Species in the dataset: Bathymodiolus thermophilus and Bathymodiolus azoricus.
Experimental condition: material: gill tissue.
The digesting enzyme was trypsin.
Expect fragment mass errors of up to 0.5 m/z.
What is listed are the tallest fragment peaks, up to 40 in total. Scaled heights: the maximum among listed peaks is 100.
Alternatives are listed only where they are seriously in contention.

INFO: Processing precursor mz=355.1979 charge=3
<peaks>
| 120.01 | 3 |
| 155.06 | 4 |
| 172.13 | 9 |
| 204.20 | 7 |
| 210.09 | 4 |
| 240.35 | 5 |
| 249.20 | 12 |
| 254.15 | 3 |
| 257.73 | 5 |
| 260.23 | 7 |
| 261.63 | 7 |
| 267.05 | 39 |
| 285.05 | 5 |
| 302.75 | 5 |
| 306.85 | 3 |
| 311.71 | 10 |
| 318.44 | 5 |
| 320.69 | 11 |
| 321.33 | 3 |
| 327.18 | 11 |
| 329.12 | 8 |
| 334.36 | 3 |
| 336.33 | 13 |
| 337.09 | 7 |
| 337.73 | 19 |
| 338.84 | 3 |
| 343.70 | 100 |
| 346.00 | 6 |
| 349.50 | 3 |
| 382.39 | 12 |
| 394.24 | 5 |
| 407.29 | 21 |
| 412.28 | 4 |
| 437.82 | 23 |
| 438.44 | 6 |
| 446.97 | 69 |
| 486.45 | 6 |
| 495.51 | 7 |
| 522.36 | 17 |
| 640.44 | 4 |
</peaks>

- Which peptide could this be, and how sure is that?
  GNEKLDFLK
Match probability: 99%
Alternatives: none found

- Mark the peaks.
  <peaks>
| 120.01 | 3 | [immonium F]
| 155.06 | 4 | [b2-NH3]
| 172.13 | 9 | [b2]
| 204.20 | 7 | [?]
| 210.09 | 4 | [?]
| 240.35 | 5 | [?]
| 249.20 | 12 | [?]
| 254.15 | 3 | [?]
| 257.73 | 5 | [?]
| 260.23 | 7 | [y2]
| 261.63 | 7 | [y4++]
| 267.05 | 39 | [?]
| 285.05 | 5 | [?]
| 302.75 | 5 | [?]
| 306.85 | 3 | [?]
| 311.71 | 10 | [?]
| 318.44 | 5 | [y5++]
| 320.69 | 11 | [?]
| 321.33 | 3 | [?]
| 327.18 | 11 | [?]
| 329.12 | 8 | [b6++]
| 334.36 | 3 | [?]
| 336.33 | 13 | [y8+++]
| 337.09 | 7 | [?]
| 337.73 | 19 | [?]
| 338.84 | 3 | [?]
| 343.70 | 100 | [?]
| 346.00 | 6 | [?]
| 349.50 | 3 | [?]
| 382.39 | 12 | [y6++]
| 394.24 | 5 | [?]
| 407.29 | 21 | [y3]
| 412.28 | 4 | [?]
| 437.82 | 23 | [y7-H2O++]
| 438.44 | 6 | [?]
| 446.97 | 69 | [y7++]
| 486.45 | 6 | [?]
| 495.51 | 7 | [?]
| 522.36 | 17 | [y4]
| 640.44 | 4 | [?]
</peaks>

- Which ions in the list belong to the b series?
  b2 and b6.

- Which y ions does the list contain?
  y2, y3, y4, y5, y6, y7 and y8.